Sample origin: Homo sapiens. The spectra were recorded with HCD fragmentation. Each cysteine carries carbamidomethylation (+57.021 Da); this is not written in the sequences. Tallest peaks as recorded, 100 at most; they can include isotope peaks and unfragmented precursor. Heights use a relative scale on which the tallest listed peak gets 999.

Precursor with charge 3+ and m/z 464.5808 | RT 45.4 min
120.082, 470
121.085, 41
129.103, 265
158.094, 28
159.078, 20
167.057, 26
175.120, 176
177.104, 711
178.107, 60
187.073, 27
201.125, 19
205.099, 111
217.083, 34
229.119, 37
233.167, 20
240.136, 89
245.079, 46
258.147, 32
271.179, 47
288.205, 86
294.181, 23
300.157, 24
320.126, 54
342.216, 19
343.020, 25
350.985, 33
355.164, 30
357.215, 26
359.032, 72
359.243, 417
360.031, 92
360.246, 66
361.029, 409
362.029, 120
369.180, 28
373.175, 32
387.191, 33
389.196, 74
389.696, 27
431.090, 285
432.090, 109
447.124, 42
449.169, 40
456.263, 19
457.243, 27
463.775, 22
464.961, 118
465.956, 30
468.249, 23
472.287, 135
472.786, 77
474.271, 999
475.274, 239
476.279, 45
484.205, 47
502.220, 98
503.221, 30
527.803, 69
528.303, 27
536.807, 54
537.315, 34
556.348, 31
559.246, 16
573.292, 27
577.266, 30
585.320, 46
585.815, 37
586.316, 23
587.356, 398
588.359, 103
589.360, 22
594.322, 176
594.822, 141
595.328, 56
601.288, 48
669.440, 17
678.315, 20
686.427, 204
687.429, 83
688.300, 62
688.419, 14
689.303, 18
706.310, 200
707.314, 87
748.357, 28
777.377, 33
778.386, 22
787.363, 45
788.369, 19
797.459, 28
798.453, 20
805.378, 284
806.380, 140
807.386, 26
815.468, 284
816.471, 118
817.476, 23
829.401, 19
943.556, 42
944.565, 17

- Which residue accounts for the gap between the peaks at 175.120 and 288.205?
  Peak-to-peak difference 113.085; matches leucine or isoleucine (L/I), residue mass 113.084.

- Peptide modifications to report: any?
  No, none.

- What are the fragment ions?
  175.120 y1 +R, 288.205 y2 +L, 359.243 y3 +A, 474.271 y4 +D, 587.356 y5 +I, 294.181 y5^2+, 686.427 y6 +V, 815.468 y7 +E, 943.556 y8 +K, 472.287 y8^2+, 536.807 y9^2+ +E, 594.322 y10^2+ +D, 205.099 b2 +GF, 320.126 b3 +D, 449.169 b4 +E, 577.266 b5 +K, 706.310 b6 +E, 805.378 b7 +V, 158.094 y1-NH3, 271.179 y2-NH3, 342.216 y3-NH3, 456.263 y4-H2O, 457.243 y4-NH3, 797.459 y7-H2O, 527.803 y9-H2O^2+, 585.320 y10-H2O^2+, 688.300 b6-H2O, 787.363 b7-H2O, 177.104 a2, 678.315 a6, 159.078 internal DA-CO, 187.073 internal DA, 201.125 internal EV-CO, 217.083 internal DE-CO, 229.119 internal EV, 240.136 internal EK-H2O, 245.079 internal DE, 258.147 internal EK, 300.157 internal IDA, 355.164 internal DEK-H2O, 357.215 internal KEV, 369.180 internal EKE-H2O, 373.175 internal DEK, 387.191 internal EKE, 502.220 internal DEKE, 120.082 Imm-F, 121.085 Imm-F iso1, 178.107 a2 iso1, 360.246 y3 iso1, 472.786 y8^2+ iso1, 475.274 y4 iso1, 476.279 y4 iso2, 503.221 internal DEKE iso1, 528.303 y9-H2O^2+ iso1, 588.359 y5 iso1, 589.360 y5 iso2, 594.822 y10^2+ iso1, 595.328 y10^2+ iso2, 687.429 y6 iso1, 689.303 b6-H2O iso1, 707.314 b6 iso1, 788.369 b7-H2O iso1, 806.380 b7 iso1, 807.386 b7 iso2, 816.471 y7 iso1, 817.476 y7 iso2, 944.565 y8 iso1

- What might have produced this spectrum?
  GFDEKEVIDALR, confident, 99%

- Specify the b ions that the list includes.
  b2, b3, b4, b5, b6 and b7.

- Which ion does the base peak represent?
  m/z 474.271 = y4; the last 4 residues (DALR), charge 1+.

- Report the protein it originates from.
  Ubiquitin-associated domain-containing protein 1 (UBAC1, Q9BSL1), residues 301 to 312.